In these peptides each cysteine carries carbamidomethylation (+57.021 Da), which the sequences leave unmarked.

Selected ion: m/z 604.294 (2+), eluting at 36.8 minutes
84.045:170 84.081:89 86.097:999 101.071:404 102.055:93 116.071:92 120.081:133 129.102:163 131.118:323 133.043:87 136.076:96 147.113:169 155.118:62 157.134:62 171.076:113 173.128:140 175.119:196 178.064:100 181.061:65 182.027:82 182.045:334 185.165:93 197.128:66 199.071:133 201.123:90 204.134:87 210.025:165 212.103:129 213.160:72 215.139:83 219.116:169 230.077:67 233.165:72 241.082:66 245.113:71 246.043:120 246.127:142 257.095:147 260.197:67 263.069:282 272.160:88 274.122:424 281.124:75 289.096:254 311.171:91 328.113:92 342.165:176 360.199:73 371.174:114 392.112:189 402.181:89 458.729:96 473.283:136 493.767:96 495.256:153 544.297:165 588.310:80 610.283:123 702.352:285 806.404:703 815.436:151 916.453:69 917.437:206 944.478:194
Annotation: 147.113 is y1 +K, 495.256 is y5, 610.283 is y6 +D, 806.404 is y8 +PV, 274.122 is b2 +IC, 402.181 is b3 +Q, 129.102 is y1-H2O, 916.453 is y9-H2O, 917.437 is y9-NH3, 458.729 is y9-H2O++, 246.127 is a2, 230.077 is internal-DGG, 84.045 is imm. Q-NH3, 84.081 is imm. K-NH3, 86.097 is imm. L/I, 101.071 is imm. Q, 120.081 is imm. F, 133.043 is imm. C(cam)
Top candidate: ICQPVDGGFSK (almost certain, 99%)
Elemental formula: C52H82N14O17S | Calculated monoisotopic mass: 1206.5703 Da | Bond coverage: 5 of 10 | Neutral mass: 1206.573 Da

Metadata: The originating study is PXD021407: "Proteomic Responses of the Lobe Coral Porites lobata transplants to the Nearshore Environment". Sample species: Porites lobata. Recorded for this sample: material: coral fragment; extract: host S9 post-mitochondrial protein fraction, tryptic digest. Digest: trypsin. Spectra were recorded on Q Exactive using HCD fragmentation.